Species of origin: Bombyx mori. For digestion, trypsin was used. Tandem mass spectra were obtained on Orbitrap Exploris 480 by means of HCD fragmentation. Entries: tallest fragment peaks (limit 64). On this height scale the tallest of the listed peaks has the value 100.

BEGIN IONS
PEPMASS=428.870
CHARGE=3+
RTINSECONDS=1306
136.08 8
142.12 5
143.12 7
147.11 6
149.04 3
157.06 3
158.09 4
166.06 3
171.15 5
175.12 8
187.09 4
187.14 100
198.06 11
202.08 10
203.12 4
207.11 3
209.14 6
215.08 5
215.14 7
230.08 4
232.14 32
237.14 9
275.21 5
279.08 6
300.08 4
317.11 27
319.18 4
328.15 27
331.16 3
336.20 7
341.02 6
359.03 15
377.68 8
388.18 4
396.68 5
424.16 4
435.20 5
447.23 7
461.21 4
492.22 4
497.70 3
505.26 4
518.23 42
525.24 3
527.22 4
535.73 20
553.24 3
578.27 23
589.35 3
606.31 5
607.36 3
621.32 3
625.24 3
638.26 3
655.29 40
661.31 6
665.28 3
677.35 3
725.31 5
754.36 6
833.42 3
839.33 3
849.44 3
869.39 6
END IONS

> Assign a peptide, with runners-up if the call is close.
TLSNDVHGNDGR
Conf.: almost certain, 99%
Runners-up: none in contention

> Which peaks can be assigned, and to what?
187.14 → a2
518.23 → y5
655.29 → y6
232.14 → y2
317.11 → internal SND
328.15 → y6²⁺
535.73 → y10²⁺
202.08 → internal SN
237.14 → internal VH
175.12 → y1
377.68 → y7²⁺
215.14 → b2
754.36 → y7
869.39 → y8
209.14 → internal VH-CO
435.20 → y8²⁺
424.16 → internal HGND
230.08 → internal ND
492.22 → y9²⁺
158.09 → y1-NH3
461.21 → y4
638.26 → y6-NH3

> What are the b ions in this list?
b2.